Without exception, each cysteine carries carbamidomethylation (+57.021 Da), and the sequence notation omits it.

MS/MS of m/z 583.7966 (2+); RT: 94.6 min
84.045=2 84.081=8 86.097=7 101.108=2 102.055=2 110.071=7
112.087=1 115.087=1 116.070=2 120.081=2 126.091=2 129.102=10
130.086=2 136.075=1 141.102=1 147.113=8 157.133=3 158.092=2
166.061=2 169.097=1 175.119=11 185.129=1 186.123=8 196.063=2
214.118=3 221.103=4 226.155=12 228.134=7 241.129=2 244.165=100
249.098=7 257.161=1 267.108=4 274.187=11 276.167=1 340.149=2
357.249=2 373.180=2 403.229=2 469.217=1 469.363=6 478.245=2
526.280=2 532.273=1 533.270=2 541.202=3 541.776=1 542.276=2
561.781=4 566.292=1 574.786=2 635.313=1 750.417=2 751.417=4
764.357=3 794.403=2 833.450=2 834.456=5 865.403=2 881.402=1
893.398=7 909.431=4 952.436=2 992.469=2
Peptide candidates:
1. TRDYVEEVR, 99%
Share of listed intensity explained: 20%
Backbone bonds with an ion: 7 of 8
Species: Danio rerio
Measured neutral mass: 1165.579 Da
Residues the ladder does not order: Y4-V5
Labelled peaks:
84.045	imm. E-H2O
102.055	imm. E
112.087	imm. R-NH3
136.075	imm. Y
158.092	y1-NH3
175.119	y1
241.129	b2-NH3
257.161	y2-NH3
274.187	y2
373.180	b3
403.229	y3
532.273	y4
533.270	y8++
574.786	prec-H2O++
635.313	b5
764.357	b6
794.403	y6
865.403	a7
893.398	b7
909.431	y7
992.469	b8

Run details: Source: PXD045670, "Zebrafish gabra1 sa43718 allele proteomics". The sample was obtained from Danio rerio. Experimental condition: material: whole brain homogenate. Proteins were proteolysed with trypsin. The measurements were made on Q Exactive.